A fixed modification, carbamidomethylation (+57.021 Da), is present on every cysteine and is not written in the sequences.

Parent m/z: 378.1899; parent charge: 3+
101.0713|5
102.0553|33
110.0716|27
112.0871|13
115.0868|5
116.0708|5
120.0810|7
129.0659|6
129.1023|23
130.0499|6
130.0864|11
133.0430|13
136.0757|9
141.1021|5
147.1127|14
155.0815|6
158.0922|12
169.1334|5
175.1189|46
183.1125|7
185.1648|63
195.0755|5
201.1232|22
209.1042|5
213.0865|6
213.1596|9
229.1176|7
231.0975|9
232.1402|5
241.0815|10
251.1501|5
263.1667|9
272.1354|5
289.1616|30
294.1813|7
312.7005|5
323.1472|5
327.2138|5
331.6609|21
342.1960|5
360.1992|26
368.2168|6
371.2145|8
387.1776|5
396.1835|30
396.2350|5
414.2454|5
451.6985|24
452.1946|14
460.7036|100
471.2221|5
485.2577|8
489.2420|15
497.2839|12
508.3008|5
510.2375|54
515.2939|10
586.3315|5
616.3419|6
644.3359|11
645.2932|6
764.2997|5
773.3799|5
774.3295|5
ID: LVEECNGRR
Estimated confidence: firm
PTMs: only the fixed ones | Elemental formula: C44H77N17O16S | Monoisotopic mass: 1131.5455 Da | Share of listed intensity explained: 57% | From protein: Phosphatidylserine lipase ABHD16A (ABHD16A, O95870) | Neutral mass: 1131.548 Da
Identified fragments: 102.0553 -> imm. E | 112.0871 -> imm. R-NH3 | 133.0430 -> imm. C(cam) | 158.0922 -> y1-NH3 | 175.1189 -> y1 | 185.1648 -> a2 | 201.1232 -> int. VE-CO | 213.1596 -> b2 | 229.1176 -> int. VE | 323.1472 -> y5-NH3^2 | 331.6609 -> y5^2 | 371.2145 -> y3-NH3 | 387.1776 -> y6-H2O^2 | 396.1835 -> y6^2 | 451.6985 -> y7-H2O^2 | 452.1946 -> y7-NH3^2 | 460.7036 -> y7^2 | 485.2577 -> y4-NH3 | 510.2375 -> y8^2 | 645.2932 -> y5-NH3 | 774.3295 -> y6-NH3

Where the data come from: The sample comes from Homo sapiens. The sample: material: colorectal tissue, microdissected cells (FFPE); clinical group: adenoma. Digestion was done with trypsin. Fragmentation used: HCD.